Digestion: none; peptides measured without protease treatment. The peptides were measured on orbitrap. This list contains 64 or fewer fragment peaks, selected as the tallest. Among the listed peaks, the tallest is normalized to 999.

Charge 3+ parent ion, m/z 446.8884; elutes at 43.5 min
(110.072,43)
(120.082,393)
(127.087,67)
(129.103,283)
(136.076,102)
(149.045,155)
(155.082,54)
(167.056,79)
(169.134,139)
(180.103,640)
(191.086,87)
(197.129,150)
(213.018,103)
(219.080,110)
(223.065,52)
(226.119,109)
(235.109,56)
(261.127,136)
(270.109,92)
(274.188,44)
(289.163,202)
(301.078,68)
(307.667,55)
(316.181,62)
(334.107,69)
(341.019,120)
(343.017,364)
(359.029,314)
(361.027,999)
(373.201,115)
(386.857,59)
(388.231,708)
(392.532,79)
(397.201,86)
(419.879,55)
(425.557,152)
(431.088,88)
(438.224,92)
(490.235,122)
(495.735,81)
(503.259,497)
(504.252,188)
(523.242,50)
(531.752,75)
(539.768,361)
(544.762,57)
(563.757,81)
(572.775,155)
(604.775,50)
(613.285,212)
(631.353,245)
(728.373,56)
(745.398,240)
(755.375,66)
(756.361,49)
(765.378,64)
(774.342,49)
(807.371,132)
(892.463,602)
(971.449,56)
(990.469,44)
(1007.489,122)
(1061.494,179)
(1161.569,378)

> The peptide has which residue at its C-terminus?
V, valine.

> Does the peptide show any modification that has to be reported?
Yes, list oxidation on M2.

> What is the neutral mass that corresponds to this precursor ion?
Using (m/z − 1.00728) × 3, the mass is 1337.643 Da.

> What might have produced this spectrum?
1. LM[+15.9949]ADFNKDNRV, probability 99%

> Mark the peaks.
y2+ at 274.19, y3+ at 388.23, y4+ at 503.26, y5+ at 631.35, y5++ at 316.18, y6+ at 745.40, y6++ at 373.20, y7+ at 892.46, y8+ at 1007.49, y8++ at 504.25, y9++ at 539.77, y10++ at 613.29, b2+ at 261.13, y5-NH3++ at 307.67, y6-NH3+ at 728.37, y7-NH3++ at 438.22, y8-NH3+ at 990.47, y8-NH3++ at 495.74, y9-NH3+ at 1061.49, y10-CH4SO+ at 1161.57, y10-NH3++ at 604.78, b2-CH4SO+ at 197.13, parent-CH4SO+++ at 425.56, internal-M[+15.9949]A-CO at 191.09, internal-M[+15.9949]A at 219.08, internal-M[+15.9949]AD at 334.11, Imm-F at 120.08

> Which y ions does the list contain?
y2, y3, y4, y5, y6, y7, y8, y9 and y10.

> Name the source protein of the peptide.
Divergent protein kinase domain 1B (DIPK1B, Q5VUD6), residues 179 to 189.